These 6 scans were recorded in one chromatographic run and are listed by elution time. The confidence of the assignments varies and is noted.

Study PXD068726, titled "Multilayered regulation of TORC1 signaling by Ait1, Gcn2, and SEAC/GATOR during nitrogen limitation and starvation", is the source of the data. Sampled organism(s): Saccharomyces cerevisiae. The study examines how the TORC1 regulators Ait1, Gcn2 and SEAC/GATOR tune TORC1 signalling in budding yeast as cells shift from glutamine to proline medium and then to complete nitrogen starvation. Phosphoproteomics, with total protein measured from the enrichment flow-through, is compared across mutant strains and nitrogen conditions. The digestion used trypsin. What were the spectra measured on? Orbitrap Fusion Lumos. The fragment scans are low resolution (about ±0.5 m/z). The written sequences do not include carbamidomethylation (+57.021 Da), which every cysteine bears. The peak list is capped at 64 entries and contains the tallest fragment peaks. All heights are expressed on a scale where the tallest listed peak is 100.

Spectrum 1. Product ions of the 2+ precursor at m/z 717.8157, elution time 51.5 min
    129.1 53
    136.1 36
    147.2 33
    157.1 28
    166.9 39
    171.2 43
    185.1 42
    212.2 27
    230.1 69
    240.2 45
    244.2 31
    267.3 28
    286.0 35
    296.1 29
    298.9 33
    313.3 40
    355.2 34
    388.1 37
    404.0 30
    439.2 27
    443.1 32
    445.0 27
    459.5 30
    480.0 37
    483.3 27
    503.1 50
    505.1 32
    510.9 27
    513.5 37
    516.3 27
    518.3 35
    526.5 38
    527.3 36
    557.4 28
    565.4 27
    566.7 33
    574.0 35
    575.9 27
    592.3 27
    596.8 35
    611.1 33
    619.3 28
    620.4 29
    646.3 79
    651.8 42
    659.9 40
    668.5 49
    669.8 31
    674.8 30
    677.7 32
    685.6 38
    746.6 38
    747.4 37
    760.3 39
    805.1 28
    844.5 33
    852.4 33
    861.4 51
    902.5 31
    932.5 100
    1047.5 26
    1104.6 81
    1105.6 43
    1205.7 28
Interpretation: N(+0.98)NTGDANTEEAAAR (confidence 0.60) / NN(+0.98)TGDANTEEAAAR (confidence 0.40)
Same sequence; the site is what is uncertain.
What each peak is for the first candidate: 646.3: y6; 747.4: y7; 861.4: y8; 932.5: y9; 1047.5: y10; 1104.6: y11; 1205.7: y12; 230.1: b2; 388.1: b4; 503.1: b5; 157.1: y1-H2O; 212.2: b2-H2O; 1105.6: y11 13C

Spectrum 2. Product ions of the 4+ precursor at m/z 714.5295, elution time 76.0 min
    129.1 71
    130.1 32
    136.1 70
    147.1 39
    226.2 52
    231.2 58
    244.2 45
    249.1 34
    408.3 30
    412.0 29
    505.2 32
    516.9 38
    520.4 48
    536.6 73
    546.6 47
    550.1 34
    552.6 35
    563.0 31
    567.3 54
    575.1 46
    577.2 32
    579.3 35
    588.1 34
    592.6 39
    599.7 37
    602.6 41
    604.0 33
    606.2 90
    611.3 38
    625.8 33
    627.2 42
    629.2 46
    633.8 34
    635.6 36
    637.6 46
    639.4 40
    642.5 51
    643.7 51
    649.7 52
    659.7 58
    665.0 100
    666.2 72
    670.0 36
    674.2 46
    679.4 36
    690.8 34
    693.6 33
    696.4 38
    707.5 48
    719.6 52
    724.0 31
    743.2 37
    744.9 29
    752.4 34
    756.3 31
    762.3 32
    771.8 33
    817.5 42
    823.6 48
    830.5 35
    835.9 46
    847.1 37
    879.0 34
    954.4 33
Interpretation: no reliable match

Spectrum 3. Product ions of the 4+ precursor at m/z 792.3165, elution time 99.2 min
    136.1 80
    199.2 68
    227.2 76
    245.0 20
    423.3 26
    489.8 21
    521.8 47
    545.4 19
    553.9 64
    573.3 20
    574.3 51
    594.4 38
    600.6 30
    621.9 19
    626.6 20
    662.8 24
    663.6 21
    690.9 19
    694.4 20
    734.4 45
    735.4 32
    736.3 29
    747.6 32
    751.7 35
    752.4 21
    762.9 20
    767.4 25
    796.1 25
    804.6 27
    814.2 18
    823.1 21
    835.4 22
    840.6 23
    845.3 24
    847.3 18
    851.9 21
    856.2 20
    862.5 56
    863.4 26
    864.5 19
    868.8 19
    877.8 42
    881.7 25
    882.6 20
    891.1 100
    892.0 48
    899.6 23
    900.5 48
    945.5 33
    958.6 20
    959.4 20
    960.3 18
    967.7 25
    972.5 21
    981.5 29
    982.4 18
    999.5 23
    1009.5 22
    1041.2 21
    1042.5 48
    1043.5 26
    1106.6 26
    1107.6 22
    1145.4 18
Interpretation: unassigned

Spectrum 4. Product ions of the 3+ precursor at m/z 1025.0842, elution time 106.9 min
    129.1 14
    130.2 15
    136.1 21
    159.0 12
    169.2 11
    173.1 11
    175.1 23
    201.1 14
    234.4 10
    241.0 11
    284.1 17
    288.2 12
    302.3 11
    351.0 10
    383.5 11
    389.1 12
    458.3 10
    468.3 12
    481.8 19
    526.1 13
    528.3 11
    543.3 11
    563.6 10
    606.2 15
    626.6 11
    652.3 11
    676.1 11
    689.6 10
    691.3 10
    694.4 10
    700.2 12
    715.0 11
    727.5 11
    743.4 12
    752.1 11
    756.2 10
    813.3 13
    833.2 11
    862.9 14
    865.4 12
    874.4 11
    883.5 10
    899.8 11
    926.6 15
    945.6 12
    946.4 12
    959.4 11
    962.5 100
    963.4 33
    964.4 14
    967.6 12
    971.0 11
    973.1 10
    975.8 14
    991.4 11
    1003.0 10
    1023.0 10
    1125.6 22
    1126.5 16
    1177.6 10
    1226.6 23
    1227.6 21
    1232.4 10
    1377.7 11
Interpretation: MS(+79.97)DEEHTFETADAGSSATYPMQCSALR with an M+1 precursor (confidence 0.60) / MSDEEHT(+79.97)FETADAGSSATYPMQCSALR with an M+1 precursor (confidence 0.10) / MSDEEHTFETADAGS(+79.97)SATYPMQCSALR with an M+1 precursor (confidence 0.05) / MSDEEHTFETADAGSS(+79.97)ATYPMQCSALR with an M+1 precursor (confidence 0.05) / another sequence or form (confidence 0.20)
Same sequence; the site is what is uncertain.
What each peak is for the first candidate: 175.1: y1; 288.2: y2; 606.2: y5; 865.4: y7; 962.5: y8; 481.8: y8^2+; 1125.6: y9; 1226.6: y10; 201.1: b2-H3PO4; 959.4: b8-H3PO4; 136.1: immonium Y; 963.4: y8 13C; 1126.5: y9 13C; 1227.6: y10 13C

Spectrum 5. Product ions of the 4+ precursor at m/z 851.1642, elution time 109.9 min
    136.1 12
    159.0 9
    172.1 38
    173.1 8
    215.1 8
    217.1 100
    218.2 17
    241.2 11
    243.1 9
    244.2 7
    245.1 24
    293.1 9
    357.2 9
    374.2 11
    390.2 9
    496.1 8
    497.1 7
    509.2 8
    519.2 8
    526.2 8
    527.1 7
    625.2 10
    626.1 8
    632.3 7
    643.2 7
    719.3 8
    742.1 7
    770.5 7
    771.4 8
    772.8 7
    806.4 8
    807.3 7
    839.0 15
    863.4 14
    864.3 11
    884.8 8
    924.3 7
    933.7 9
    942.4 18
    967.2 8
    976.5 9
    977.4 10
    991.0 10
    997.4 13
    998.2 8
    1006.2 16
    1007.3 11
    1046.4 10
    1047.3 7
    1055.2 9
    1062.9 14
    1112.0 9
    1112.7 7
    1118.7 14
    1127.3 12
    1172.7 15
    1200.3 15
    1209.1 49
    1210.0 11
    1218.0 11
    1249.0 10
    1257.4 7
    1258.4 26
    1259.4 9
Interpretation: MLEEGNNVYEIQDLEKRS(+79.97)PVIGSSLENEK with an M+1 precursor (confidence 0.99)
What each peak is: 390.2: y3; 519.2: y4; 632.3: y5; 719.3: y6; 806.4: y7; 863.4: y8; 976.5: y9; 1172.7: y11; 933.7: y16^2+; 991.0: y17^2+; 1055.2: y18^2+; 1112.0: y19^2+; 839.0: y21^3+; 967.2: y25^3+; 245.1: b2; 374.2: b3; 884.8: y16-H3PO4^2+; 1006.2: y18-H3PO4^2+; 1062.9: y19-H3PO4^2+; 1127.3: y20-H3PO4^2+; 1209.1: y21-H3PO4^2+; 771.4: b7-NH3; 217.1: a2; 136.1: immonium Y

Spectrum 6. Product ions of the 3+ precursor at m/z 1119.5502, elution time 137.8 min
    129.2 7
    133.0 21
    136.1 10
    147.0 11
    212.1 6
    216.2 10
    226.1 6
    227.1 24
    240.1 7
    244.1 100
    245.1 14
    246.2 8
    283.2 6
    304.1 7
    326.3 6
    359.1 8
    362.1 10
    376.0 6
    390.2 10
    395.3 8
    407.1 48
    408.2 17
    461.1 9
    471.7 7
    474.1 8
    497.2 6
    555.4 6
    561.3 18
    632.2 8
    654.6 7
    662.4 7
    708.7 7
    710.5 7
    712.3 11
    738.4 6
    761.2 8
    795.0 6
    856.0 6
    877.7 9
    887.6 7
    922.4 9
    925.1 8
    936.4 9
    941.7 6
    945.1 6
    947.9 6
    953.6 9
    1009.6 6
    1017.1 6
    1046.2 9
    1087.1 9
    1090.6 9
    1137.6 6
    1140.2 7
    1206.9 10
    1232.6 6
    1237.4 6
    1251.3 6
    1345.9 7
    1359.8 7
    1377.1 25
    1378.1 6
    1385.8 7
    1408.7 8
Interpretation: DQYVPEVS(+79.97)ALDLSRSNGVLNVDNQTSDLVK with an M+1 precursor (confidence 0.45) / DQYVPEVSALDLSRS(+79.97)NGVLNVDNQTSDLVK with an M+1 precursor (confidence 0.25) / DQYVPEVSALDLS(+79.97)RSNGVLNVDNQTSDLVK with an M+1 precursor (confidence 0.20)
Same sequence; the site is what is uncertain.
What each peak is for the first candidate: 147.0: y1; 359.1: y3; 474.1: y4; 561.3: y5; 662.4: y6; 1232.6: y11; 1377.1: y25^2+; 244.1: b2; 407.1: b3; 129.2: y1-H2O; 226.1: b2-H2O; 227.1: b2-NH3; 390.2: b3-NH3; 216.2: a2; 136.1: immonium Y; 408.2: b3 13C